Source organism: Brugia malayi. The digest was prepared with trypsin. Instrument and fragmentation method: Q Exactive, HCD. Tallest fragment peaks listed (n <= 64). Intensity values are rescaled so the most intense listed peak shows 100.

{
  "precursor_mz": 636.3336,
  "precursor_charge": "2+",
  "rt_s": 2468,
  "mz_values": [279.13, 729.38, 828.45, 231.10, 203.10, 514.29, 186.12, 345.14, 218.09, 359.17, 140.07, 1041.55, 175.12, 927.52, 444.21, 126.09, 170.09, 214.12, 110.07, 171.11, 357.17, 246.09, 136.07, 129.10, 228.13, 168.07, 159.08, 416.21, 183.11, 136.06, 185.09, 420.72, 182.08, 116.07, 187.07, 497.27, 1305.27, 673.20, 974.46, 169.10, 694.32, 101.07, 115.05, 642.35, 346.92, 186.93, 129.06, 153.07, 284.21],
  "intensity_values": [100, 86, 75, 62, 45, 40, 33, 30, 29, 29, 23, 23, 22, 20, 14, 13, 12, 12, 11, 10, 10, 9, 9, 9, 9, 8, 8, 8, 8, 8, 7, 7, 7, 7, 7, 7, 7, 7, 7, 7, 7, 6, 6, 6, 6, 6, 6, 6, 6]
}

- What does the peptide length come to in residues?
  The peptide has 11 residues.

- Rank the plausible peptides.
  1. TENVVSQPIER, 99%

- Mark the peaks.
  101.07 Imm-Q; 175.12 y1; 186.12 int. NV-CO; 203.10 a2; 214.12 int. NV; 231.10 b2; 345.14 b3; 416.21 a4; 444.21 b4; 497.27 y4-NH3; 514.29 y4; 642.35 y5; 729.38 y6; 828.45 y7; 927.52 y8; 1041.55 y9

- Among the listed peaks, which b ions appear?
  b2, b3 and b4.